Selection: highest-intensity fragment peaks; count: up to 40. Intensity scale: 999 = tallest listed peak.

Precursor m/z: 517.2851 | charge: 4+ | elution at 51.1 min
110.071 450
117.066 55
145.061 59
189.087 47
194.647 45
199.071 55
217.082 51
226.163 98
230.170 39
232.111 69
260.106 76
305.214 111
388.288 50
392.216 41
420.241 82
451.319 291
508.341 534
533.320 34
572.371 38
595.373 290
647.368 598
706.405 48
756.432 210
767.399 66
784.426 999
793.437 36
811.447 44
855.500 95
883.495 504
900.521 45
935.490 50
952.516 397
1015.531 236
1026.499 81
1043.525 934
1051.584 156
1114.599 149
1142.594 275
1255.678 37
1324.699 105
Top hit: [TMTpro]-DLNHVC[Carbamidomethyl]VISESGK[TMTpro]
Estimated probability: 0.99
Calculated monoisotopic mass: 2065.1123 Da | Precursor mass error: -0.5 ppm | Bond coverage: 11 of 12 | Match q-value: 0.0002 | Stretches of unproven order: S9-E10
Labelled peaks:
110.071 imm. H
117.066 internal SG-CO
145.061 internal SG
189.087 internal SE-CO
199.071 internal SE-H2O
217.082 internal SE
226.163 y1(2+)
232.111 internal VC[Carbamidomethyl]-CO
260.106 internal VC[Carbamidomethyl]
305.214 tag ion
420.241 b1
451.319 y1
508.341 y2
533.320 b2
595.373 y3
647.368 b3
706.405 y4-H2O
756.432 a4
767.399 y11(2+)
784.426 b4
793.437 y5-H2O
811.447 y5
855.500 a5
883.495 b5
1015.531 a6
1026.499 b6-NH3
1043.525 b6
1114.599 a7
1142.594 b7
1255.678 b8
1324.699 b9-H2O

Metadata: In terms of species, the sample is from Rattus norvegicus. Sample conditions: material: hippocampus; time: young adult (8 weeks old at start); tmt mix: ethanol gavage and water gavage rats; fraction: 24. The digesting enzyme was trypsin. MS instrument: Q Exactive HF.